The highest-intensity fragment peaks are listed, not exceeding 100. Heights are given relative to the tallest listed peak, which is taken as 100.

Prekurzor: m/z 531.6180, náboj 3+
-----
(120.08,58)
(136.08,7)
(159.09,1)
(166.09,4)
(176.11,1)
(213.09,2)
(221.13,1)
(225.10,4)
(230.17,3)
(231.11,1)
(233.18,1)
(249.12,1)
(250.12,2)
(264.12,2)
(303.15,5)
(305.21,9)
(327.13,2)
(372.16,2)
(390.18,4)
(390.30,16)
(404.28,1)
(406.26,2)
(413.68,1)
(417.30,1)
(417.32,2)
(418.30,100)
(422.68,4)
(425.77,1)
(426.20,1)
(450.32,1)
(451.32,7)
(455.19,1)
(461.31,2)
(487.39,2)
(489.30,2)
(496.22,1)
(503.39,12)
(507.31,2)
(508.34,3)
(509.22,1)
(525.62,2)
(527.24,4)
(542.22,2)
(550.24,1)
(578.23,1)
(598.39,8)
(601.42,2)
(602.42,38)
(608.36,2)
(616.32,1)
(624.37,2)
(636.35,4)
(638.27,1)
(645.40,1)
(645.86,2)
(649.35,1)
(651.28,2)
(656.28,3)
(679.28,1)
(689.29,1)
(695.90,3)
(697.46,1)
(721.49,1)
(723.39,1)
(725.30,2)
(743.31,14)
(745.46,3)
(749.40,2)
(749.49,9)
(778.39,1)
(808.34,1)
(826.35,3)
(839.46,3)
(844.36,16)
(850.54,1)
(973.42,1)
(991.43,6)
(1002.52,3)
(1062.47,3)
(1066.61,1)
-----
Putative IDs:
#1 (tmtpro)-LIAFTSEHSHF [confident]
Modifications: a TMTpro tag on the N-terminus
Monoisotopic mass: 1591.8319 Da
Precursor mass error: +0.1 ppm
Explained intensity: 78%
Bonds covered: 10 of 10
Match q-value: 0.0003
Species: Mus musculus
Specificity: one end was not made by the enzyme
Order not fixed by the main ion series: none
Assignments: {"418.30": "b1", "120.08": "immonium F", "602.42": "b3", "390.30": "a1", "844.36": "y7", "743.31": "y6", "503.39": "a2", "749.49": "b4", "305.21": "cleaved tag", "991.43": "y8", "303.15": "y2", "225.10": "int HS", "390.18": "y3", "166.09": "y1", "527.24": "y4", "422.68": "y7(2+)", "826.35": "y7-18", "656.28": "y5", "1062.47": "y9", "725.30": "y6-18", "645.86": "b9(2+)", "264.12": "y4(2+)", "372.16": "y6(2+)", "525.62": "p-18(3+)", "973.42": "y8-18", "509.22": "y4-18", "249.12": "int FT", "221.13": "int FT-28", "721.49": "a4", "413.68": "y7-18(2+)", "638.27": "y5-18", "1066.61": "b7", "496.22": "y8(2+)", "455.19": "int TSEH", "231.11": "int FT-18", "850.54": "b5"}

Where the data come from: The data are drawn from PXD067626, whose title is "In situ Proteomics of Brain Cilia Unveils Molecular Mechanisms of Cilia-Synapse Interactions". Sampled organism(s): Mus musculus. Sample conditions: extract: streptavidin-enriched biotinylated proteins; fraction: fraction 7. Digestion protease: trypsin. Fragment ions were generated by HCD.